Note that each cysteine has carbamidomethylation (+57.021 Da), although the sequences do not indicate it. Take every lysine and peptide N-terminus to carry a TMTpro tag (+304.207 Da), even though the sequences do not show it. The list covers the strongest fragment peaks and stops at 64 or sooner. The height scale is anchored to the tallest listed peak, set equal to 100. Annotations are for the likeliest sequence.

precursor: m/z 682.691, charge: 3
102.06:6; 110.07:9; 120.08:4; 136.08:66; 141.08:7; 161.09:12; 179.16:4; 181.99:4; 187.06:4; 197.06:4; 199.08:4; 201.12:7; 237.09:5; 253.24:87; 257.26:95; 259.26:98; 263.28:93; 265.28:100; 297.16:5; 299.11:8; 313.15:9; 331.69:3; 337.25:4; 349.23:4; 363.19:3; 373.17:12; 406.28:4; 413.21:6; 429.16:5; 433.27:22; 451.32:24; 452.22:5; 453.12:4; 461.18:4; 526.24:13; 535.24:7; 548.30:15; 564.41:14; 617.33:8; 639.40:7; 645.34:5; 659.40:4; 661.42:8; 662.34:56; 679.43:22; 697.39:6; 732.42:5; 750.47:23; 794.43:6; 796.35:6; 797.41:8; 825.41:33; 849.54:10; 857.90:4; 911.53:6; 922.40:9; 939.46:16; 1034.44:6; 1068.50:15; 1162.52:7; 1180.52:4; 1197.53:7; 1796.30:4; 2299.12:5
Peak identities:
- 451.32: y1
- 564.41: y2
- 679.43: y3
- 750.47: y4
- 849.54: y5
- 433.27: b1
- 548.30: b2
- 662.34: b3
- 825.41: b4
- 939.46: b5
- 1068.50: b6
- 1197.53: b7
- 661.42: y3-H2O
- 1180.52: b7-NH3
- 797.41: a4
- 136.08: imm Y
Best match: QDNYNEEVADLK (confidence 99%)
Modifications: only the fixed ones | Molecular formula: C76[13C]14H142N18[15N]4O31 | Monoisotopic mass: 2045.0562 Da | Share of listed intensity explained: 32% | Bonds covered: 11 of 11 | Protein: Activating signal cointegrator 1 complex subunit 3 (Ascc3, A0A8C2LCW6) | Position in protein: 19-30 | Measured neutral mass: 2045.051 Da

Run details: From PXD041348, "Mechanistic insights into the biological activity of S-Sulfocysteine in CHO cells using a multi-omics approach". Sample source (organism): Cricetulus griseus. Sample details: run type: fraction series; strain: CHO-K1 GS; material: cells; extract: tryptic peptides, high pH reversed-phase fraction; fraction: fraction 1. The protein sample was treated with trypsin for digestion. Data acquired on timsTOF Pro.